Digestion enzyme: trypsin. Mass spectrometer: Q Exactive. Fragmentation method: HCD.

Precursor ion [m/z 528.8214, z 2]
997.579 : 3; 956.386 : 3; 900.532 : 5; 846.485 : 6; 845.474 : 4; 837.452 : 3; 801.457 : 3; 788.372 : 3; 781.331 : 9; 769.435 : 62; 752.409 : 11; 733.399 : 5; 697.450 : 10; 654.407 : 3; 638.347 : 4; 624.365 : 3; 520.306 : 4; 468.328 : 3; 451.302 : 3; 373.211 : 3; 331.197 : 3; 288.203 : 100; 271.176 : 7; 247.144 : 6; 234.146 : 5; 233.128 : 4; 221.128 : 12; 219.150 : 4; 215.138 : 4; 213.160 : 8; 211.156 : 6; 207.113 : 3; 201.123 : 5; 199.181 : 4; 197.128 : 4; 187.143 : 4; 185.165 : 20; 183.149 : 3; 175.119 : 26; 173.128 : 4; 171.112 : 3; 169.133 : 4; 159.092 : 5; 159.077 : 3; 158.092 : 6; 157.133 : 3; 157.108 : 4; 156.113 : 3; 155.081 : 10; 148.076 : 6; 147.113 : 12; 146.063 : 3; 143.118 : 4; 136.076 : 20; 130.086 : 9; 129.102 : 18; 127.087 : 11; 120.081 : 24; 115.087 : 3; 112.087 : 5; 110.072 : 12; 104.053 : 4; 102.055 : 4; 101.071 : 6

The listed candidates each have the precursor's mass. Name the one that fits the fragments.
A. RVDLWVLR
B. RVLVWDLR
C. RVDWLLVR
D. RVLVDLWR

Answer: B (RVLVWDLR). b and y ions that find a matching peak: 5 for A, 7 for B, 3 for C and 4 for D.

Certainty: confident
Marked peaks: 175.119 y1, 288.203 y2, 801.457 y6, 900.532 y7, 468.328 b4, 654.407 b5, 769.435 b6, 157.108 y1-H2O, 158.092 y1-NH3, 271.176 y2-NH3, 451.302 b4-NH3, 752.409 b6-NH3, 520.306 p-NH3²⁺, 185.165 internal VL-CO, 213.160 internal VL, 112.087 imm(R-NH3), 159.092 imm(W)